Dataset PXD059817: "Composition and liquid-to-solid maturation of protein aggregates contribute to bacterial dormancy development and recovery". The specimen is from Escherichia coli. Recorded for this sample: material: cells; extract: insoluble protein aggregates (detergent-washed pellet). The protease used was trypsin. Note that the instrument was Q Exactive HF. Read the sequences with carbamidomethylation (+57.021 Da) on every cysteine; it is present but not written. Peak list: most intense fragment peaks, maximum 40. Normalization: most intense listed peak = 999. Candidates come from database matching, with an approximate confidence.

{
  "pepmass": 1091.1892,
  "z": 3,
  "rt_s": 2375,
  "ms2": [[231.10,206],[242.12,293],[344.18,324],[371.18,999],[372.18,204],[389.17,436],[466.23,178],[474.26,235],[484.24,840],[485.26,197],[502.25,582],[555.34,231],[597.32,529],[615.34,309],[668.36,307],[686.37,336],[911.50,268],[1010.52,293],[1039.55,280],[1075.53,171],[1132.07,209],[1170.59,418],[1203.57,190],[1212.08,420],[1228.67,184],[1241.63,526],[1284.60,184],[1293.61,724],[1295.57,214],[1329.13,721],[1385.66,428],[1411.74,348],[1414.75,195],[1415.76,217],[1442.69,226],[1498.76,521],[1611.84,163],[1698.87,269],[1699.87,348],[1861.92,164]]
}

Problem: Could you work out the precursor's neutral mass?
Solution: The neutral mass is 3270.546 Da, from (m/z − 1.00728) × 3.

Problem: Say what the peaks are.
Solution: 911.50 (y8), 1039.55 (y9), 1170.59 (y10), 1241.63 (y11), 1411.74 (y13), 1498.76 (y14), 1611.84 (y15), 1698.87 (y16), 1861.92 (y17), 1010.52 (y19++), 1132.07 (y21++), 1212.08 (y22++), 1293.61 (y23++), 1329.13 (y24++), 1385.66 (y25++), 389.17 (b4), 502.25 (b5), 615.34 (b6), 686.37 (b7), 1203.57 (y22-NH3++), 1284.60 (y23-H2O++), 242.12 (b3-H2O), 484.24 (b5-H2O), 597.32 (b6-H2O), 668.36 (b7-H2O), 474.26 (a5), 231.10 (int TE), 344.18 (int TEL), 1699.87 (y16 13C)

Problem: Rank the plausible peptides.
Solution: SATELLAYCNETGYSLSGLAMQNELALHSK
Estimated probability: 0.99
Not ruled out: n/a

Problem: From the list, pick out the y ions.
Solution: y8, y9, y10, y11, y13, y14, y15, y16, y17, y19, y21, y22, y23, y24 and y25.